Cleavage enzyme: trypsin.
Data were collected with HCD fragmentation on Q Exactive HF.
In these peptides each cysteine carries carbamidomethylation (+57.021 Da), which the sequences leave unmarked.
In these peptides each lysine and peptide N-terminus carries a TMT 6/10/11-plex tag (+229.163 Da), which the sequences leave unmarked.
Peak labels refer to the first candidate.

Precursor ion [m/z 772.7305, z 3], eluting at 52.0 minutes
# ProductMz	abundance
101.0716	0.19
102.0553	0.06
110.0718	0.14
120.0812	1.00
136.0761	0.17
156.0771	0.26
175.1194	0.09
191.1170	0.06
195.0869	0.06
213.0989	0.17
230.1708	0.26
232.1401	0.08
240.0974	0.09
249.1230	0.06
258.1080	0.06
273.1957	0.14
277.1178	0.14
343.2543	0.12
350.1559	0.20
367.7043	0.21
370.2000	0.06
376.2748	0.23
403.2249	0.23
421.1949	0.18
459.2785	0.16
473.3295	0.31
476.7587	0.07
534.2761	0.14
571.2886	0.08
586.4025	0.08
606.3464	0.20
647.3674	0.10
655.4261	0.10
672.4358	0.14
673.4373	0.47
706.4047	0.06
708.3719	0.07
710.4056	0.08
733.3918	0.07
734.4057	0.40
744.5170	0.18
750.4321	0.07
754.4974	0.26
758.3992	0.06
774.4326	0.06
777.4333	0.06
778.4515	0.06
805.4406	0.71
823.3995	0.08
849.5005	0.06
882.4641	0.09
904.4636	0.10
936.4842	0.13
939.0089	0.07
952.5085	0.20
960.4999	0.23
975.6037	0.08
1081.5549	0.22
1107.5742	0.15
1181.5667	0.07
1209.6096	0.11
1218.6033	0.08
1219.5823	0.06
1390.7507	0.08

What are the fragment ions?
101.0716 is immonium Q, 102.0553 is immonium E, 110.0718 is immonium H, 120.0812 is immonium F, 156.0771 is y1, 195.0869 is y2-H2O, 213.0989 is y2, 230.1708 is whole tag, 240.0974 is internal-EQ-H2O, 249.1230 is internal-TF, 258.1080 is internal-EQ, 277.1178 is internal-FE, 350.1559 is y3, 421.1949 is y4, 459.2785 is b3, 534.2761 is y5, 606.3464 is b4, 647.3674 is y6, 734.4057 is b5, 758.3992 is y7-NH3, 805.4406 is b6, 952.5085 is b7, 960.4999 is y9, 1081.5549 is b8, 1107.5742 is y10, 1209.6096 is b9, 1218.6033 is y11-NH3

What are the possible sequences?
AGTFQAFEQFGQQLLAHGH 0.99